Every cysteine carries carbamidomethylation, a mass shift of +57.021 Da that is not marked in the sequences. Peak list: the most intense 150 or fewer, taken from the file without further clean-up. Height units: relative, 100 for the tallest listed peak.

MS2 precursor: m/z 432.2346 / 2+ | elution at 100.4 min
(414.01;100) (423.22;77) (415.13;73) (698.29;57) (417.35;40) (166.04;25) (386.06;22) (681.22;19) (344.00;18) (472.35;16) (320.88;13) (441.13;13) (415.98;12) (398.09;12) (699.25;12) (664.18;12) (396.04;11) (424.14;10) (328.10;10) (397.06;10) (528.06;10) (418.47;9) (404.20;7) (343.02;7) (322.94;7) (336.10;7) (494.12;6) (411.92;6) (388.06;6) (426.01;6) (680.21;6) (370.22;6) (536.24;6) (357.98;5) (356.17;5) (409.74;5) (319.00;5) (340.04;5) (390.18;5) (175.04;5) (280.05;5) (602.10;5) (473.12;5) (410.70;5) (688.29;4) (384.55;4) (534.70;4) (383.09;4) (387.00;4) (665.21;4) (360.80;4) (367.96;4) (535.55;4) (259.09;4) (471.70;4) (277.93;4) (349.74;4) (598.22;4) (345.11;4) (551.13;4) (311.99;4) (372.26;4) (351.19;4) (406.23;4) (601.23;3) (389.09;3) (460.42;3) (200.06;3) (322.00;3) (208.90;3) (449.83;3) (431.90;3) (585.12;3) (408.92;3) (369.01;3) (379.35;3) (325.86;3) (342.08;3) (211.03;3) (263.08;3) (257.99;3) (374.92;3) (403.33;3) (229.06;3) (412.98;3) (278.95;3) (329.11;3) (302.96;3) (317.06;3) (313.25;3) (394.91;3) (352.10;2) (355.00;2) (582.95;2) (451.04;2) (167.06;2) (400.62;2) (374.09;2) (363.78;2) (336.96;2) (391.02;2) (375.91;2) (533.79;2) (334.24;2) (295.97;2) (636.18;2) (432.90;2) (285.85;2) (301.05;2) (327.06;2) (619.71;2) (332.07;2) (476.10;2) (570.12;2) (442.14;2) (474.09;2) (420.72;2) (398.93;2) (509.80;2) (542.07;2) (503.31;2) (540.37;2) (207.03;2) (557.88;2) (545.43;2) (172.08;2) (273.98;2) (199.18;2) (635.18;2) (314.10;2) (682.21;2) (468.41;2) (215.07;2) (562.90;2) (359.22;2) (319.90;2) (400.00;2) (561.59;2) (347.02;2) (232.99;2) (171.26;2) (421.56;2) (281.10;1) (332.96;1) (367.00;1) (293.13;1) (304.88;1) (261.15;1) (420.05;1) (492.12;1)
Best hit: NNVLSGLF 98%
Modified residues: none
Error: -0.3 ppm
Intensity explained: 16%
Source protein: Malate synthase G (glcB, P37330)
Protein's organism: Escherichia coli
Residues whose order the peaks leave open: G6-L7
Peak identities: 166.04 y(1), 336.10 y(3), 536.24 y(5), 229.06 b(2), 328.10 b(3), 441.13 b(4), 698.29 b(7), 211.03 b(2)-H2O, 681.22 b(7)-NH3, 442.14 b(4) iso1, 682.21 b(7)-NH3 iso1, 699.25 b(7) iso1

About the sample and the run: Sample: Escherichia coli. The sample: method: C18 nanoLC, Orbitrap Fusion Lumos, positive mode, DDA CID. Protease for the digest: trypsin. The method of fragmentation was CID. Fragment masses are of low resolution, good to about 0.5 m/z.